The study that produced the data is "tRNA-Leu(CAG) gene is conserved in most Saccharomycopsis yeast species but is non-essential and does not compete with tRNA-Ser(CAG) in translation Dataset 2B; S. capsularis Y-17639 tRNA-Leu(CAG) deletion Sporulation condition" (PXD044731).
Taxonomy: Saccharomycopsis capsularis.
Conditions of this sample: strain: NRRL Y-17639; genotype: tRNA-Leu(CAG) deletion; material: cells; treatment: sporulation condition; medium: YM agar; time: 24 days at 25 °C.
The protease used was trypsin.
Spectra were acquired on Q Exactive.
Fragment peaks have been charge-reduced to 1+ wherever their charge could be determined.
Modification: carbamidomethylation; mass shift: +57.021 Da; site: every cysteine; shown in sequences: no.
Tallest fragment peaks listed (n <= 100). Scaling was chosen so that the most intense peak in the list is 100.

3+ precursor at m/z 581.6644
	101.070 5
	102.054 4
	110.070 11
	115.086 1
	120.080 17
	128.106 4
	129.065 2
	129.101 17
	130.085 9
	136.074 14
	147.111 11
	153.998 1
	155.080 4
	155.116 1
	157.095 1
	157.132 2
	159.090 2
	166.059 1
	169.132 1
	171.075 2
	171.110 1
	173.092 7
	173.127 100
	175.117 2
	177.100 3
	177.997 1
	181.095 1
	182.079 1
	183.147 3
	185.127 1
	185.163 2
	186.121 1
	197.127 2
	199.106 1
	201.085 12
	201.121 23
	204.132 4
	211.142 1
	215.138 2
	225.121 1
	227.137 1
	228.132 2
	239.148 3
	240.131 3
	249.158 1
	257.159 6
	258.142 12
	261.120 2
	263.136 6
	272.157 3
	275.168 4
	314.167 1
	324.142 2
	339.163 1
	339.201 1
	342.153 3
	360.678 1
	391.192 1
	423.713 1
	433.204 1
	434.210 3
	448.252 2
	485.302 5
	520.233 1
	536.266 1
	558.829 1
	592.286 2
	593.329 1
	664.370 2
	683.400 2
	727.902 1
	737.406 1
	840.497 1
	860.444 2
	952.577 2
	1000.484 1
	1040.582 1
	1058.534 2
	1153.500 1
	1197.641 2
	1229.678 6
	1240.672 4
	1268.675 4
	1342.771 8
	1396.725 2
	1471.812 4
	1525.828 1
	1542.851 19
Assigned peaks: a2 173.127; b2 201.121; y13 1542.851; imm(Y) 136.074; int(AE) 201.085; y11 1342.771; int(AE-CO) 173.092; y10 1229.678; y4²⁺ 257.159; imm(Q) 101.070; y12 1471.812; imm(E) 102.054; int(PI-CO) 183.147; b3 272.157; int(LN) 228.132; y8 952.577; y1 175.117; int(LA-CO) 157.132; int(PI) 211.142; int(PT) 199.106; y13-NH3 1525.828; int(ELNY) 520.233; y12-NH3²⁺ 727.902; int(PIQ) 339.201; int(LAE) 314.167; int(PT-CO) 171.110; int(LA) 185.127; int(PT-H2O) 181.095; int(LNY) 391.192
Shortlist:
1) SLAELNYLKPTPIQR (confident, 98%)
PTMs: none
Formula: C79H131N21O23
Theoretical neutral mass: 1741.9727 Da
Error: -0.7 ppm
Protein: ATP-dependent RNA helicase DRS1 (DASC09_025540, A0AAV5QKI8)
Order not shown by the fragments: S1-L2, N6-Y7, L8-T11, P12-Q14